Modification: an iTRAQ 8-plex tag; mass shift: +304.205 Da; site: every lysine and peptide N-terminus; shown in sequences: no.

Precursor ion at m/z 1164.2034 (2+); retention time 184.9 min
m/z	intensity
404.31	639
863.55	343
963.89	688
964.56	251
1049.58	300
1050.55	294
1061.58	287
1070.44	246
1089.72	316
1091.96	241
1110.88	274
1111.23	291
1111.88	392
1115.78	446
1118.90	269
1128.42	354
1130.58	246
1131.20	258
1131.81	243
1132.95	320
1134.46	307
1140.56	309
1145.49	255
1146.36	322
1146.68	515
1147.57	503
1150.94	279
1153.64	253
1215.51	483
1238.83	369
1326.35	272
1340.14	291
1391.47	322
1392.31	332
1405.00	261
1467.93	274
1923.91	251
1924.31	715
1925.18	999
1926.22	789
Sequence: VPFVLTQDFLIVISK
Confidence: high
Modified residues: only the fixed ones
Formula: C98[13C]14H183N23[15N]2O27
Theoretical neutral mass: 2326.4126 Da
Precursor error: -8.7 ppm
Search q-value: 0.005
Neutral mass: 2326.392 Da
Interpreted peaks: 1925.18 [y14 isotope], 1924.31 [y14], 404.31 [b1], 1238.83 [y8], 863.55 [y5], 1089.72 [b7], 1467.93 [y10]

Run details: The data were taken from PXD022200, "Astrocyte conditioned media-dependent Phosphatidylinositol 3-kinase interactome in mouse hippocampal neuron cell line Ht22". Taxon: Mus musculus. The study asks which proteins bind neuronal PI3K in response to astrocyte-secreted signals. Conditions of this sample: strain: Ht22; material: cells; extract: PI3K p85 immunoprecipitate; mixed channels: astrocyte conditioned media x3, cell-free media x3, blocking-peptide negative control. Protein cleavage by trypsin. The spectra come from Orbitrap Fusion, and fragmentation was by CID. Fragment tolerance: 0.5 m/z.